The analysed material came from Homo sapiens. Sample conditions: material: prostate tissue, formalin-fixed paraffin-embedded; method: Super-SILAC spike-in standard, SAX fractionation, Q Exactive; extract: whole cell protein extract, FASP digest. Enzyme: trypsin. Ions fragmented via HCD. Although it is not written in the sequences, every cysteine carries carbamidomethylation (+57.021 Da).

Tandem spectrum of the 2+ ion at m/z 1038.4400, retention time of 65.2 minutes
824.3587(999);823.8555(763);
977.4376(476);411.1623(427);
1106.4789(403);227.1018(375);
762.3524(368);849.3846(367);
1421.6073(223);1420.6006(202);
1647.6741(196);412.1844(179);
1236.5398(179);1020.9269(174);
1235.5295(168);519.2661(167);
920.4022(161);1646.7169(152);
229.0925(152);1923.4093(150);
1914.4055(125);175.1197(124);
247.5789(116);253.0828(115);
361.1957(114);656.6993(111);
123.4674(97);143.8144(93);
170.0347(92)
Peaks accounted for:
824.3587	y16++ isotope
823.8555	y16++
977.4376	y10
411.1623	b5-H2O
1106.4789	y11
227.1018	int PE
762.3524	y7
849.3846	y8
1421.6073	y14 isotope
1420.6006	y14
412.1844	int PEGQ
1236.5398	y12 isotope
1235.5295	y12
519.2661	y4
1646.7169	y16
229.0925	int GGN
175.1197	y1
361.1957	y2
Best hit: EAGGNPEGQEEGASGGESAWR via the M+1 peak, probability 90%
Modifications: none
Molecular formula: C83H123N27O36
Theoretical neutral mass: 2073.8624 Da
Intensity explained: 80%
Organism: Homo sapiens
Measured neutral mass: 2074.865 Da (M+1 peak)